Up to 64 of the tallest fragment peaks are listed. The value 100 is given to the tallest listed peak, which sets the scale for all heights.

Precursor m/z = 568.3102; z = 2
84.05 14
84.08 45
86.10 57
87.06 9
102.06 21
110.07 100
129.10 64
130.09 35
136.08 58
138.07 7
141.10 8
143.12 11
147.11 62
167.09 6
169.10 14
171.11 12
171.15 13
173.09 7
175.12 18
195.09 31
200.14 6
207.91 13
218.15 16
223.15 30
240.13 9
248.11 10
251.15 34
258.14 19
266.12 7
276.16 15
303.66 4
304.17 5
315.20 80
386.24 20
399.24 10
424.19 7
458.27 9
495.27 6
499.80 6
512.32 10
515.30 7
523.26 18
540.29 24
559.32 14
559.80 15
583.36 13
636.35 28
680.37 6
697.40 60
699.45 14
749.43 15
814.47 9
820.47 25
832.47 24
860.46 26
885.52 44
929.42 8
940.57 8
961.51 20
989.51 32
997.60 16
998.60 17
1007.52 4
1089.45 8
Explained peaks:
147.11,y1 +K
276.16,y2 +E
399.24,b3 +RIE
512.32,b4 +I
583.36,b5 +A
697.40,b6 +N
860.46,b7 +Y
989.51,b8 +E
129.10,y1-H2O
130.09,y1-NH3
258.14,y2-H2O
961.51,y8-H2O
680.37,b6-NH3
832.47,a7
559.80,p-NH3++
84.05,imm. E-H2O
84.08,imm. K-NH3
86.10,imm. L/I
87.06,imm. N
102.06,imm. E
136.08,imm. Y
Putative IDs:
- RIEIANYEK 99%
Mods: none; Monoisotopic mass: 1134.6033 Da; Matched intensity: 45%; Bonds covered: 6 of 8; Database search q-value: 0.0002; Order not fixed by the main ion series: R1-E3
Further peaks fit a co-eluting peptide: HGASAVLLAPAK/2 at m/z 567.84, with b2 195.09, y2 218.15, b3 266.12, y3 315.20, y4 386.24, b5 424.19, b6 523.26, b7 636.35, b8 749.43, b9 820.47, y11 997.60

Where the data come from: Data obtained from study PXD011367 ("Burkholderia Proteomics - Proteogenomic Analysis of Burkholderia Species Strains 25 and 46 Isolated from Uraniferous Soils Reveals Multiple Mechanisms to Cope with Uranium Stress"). The sample material stems from Burkholderia sp. H5.7(2011). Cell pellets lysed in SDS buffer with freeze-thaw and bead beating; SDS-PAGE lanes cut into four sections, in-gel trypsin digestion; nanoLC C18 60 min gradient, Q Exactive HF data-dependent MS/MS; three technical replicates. Recorded for this sample: strain: SRS-46; genome: SAMN08567954; material: cells; treatment: uranyl nitrate; dose: 1000 µM uranium; time: 1 day; medium: 4 M medium with 0.04% yeast extract. The peptides come from proteins digested with trypsin.